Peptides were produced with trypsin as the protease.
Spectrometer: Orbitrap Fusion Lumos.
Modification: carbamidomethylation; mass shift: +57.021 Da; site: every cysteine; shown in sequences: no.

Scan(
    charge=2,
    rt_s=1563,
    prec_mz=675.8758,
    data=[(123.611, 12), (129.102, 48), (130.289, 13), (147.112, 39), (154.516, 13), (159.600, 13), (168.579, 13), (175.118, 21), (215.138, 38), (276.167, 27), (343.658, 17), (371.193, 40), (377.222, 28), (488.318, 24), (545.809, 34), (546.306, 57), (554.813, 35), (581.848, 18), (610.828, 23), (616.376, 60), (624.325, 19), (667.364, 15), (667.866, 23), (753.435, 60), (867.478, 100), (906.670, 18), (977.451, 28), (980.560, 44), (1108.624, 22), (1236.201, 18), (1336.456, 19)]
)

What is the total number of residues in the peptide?
It contains 11 residues.

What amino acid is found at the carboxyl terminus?
R (arginine).

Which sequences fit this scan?
LEQINHQLVTR
Estimated probability: 99%

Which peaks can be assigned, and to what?
175.118 (y1), 215.138 (a2), 276.167 (y2), 371.193 (b3), 377.222 (y6^2), 488.318 (y4), 545.809 (y9-H2O^2), 546.306 (y9-NH3^2), 554.813 (y9^2), 616.376 (y5), 667.364 (prec-NH3^2), 667.866 (prec-NH3^2 M+1), 753.435 (y6), 867.478 (y7), 980.560 (y8), 1108.624 (y9)

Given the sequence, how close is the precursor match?
The theoretical m/z is 675.8781, which gives an error of -3.3 ppm.

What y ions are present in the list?
y1, y2, y4, y5, y6, y7, y8 and y9.

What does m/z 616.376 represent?
m/z 616.376 represents y5, namely the last 5 residues (QLVTR), charge 1+.